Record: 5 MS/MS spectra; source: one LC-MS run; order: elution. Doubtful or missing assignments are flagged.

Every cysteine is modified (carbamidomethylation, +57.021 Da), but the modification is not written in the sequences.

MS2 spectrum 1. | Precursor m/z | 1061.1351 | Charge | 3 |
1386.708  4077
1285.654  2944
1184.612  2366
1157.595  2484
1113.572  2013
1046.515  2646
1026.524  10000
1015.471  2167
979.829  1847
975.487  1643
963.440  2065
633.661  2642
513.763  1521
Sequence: DASTS[+79.9663]PMPTGS[+79.9663]LKDFVTTASPSLQHTTSR via the M+1 peak
P(correct): 15%
Close rivals: DAS[+79.9663]TS[+79.9663]PMPTGSLKDFVTTASPSLQHTTSR via the M+1 peak, probability 10%; DASTS[+79.9663]PMPT[+79.9663]GSLKDFVTTASPSLQHTTSR via the M+1 peak, probability 10%; DAST[+79.9663]S[+79.9663]PMPTGSLKDFVTTASPSLQHTTSR via the M+1 peak, probability 5%; something unlisted, probability 60%
These differ only in where the modification sits.
Neutral mass: 3180.383 Da (M+1 peak)
Ions assigned for the leading candidate:
y9(2+): 513.763
y9: 1026.524
y10: 1113.572
y11: 1184.612
y12: 1285.654
y13: 1386.708

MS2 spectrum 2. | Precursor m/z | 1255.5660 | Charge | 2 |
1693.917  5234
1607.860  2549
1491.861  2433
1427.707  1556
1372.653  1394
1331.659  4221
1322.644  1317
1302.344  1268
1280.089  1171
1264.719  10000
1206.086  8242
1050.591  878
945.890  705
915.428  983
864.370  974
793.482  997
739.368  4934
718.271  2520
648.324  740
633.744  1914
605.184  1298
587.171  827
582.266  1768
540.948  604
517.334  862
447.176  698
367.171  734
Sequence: S[+79.9663]MDSSDLSDGAVTLQEYLELKK via the M+1 peak
P(correct): 35%
Close rivals: SMDS[+79.9663]SDLSDGAVTLQEYLELKK via the M+1 peak, probability 25%; SMDSS[+79.9663]DLSDGAVTLQEYLELKK via the M+1 peak, probability 25%
These differ only in where the modification sits.
Neutral mass: 2509.117 Da (M+1 peak)
Ions assigned for the leading candidate:
y4: 517.334
b6-98: 605.184
b7-98: 718.271
y6: 793.482
y8: 1050.591
precursor-98(2+): 1206.086
y10: 1264.719
y13: 1491.861
y15: 1693.917

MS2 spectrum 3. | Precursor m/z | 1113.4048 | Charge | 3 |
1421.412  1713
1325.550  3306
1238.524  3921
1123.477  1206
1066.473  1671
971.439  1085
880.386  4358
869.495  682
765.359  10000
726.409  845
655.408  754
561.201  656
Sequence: WEGGDS[+79.9663]NSDDYDLESDM[+15.9949]SN[+0.9840]GWDPNEMFK via the M+1 peak
P(correct): 85%
Close rivals: something unlisted, probability 15%
Modifications: phosphorylation on S6, oxidation on M17 and deamidation on N19
Chemical formula: C136H186N33O60PS2
Theoretical neutral mass: 3336.1697 Da
Backbone bonds with an ion: 7 of 27
Neutral mass: 3337.193 Da (M+1 peak)
Ions assigned:
y6: 765.359
y7: 880.386
y8: 1066.473
y9: 1123.477
y10: 1238.524
y11: 1325.550
b12: 1421.412

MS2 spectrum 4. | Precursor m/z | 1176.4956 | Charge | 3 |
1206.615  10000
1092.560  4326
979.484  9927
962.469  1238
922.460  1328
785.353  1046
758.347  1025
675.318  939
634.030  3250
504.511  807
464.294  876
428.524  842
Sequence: LLDTQDMENMS[+79.9663]DDDGWEFVNLGDQQSFGIK
P(correct): 40%
Close rivals: LLDT[+79.9663]QDMENMSDDDGWEFVNLGDQQSFGIK, probability 20%; something unlisted, probability 40%
These differ only in where the modification sits.
Neutral mass: 3526.465 Da
Ions assigned for the leading candidate:
y4: 464.294
y8: 922.460
y9-17: 962.469
y9: 979.484
y10: 1092.560
y11: 1206.615

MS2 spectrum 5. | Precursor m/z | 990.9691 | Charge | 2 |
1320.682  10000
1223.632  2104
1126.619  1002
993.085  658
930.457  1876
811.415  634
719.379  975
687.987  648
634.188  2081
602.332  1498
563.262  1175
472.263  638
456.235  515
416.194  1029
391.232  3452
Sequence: QAS[+79.9663]FFPPPVPNPFVQQT
P(correct): 90%
Close rivals: none
Modifications: phosphorylation on S3
Chemical formula: C91H130N21O27P
Theoretical neutral mass: 1979.9183 Da
Precursor error: +2.7 ppm
Backbone bonds with an ion: 4 of 16
Neutral mass: 1979.924 Da
Termini: one end was not made by the enzyme
Ions assigned:
PPPV internal: 391.232
b4-98: 416.194
b5-98: 563.262
PPPVPN internal: 602.332
y6: 719.379
y8: 930.457
y11: 1223.632
y12: 1320.682

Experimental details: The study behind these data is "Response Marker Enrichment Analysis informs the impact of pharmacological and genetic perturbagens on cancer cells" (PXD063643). The sample under study is from Homo sapiens. Conditions of this sample: strain: HL-60; material: acute myeloid leukaemia cell line cells; health: acute myeloid leukaemia; treatment: cytarabine; dose: 2 µM; time: 2 h; extract: phosphopeptide enrichment (TiO2). The proteins had been digested by trypsin. What were the spectra measured on? Q Exactive.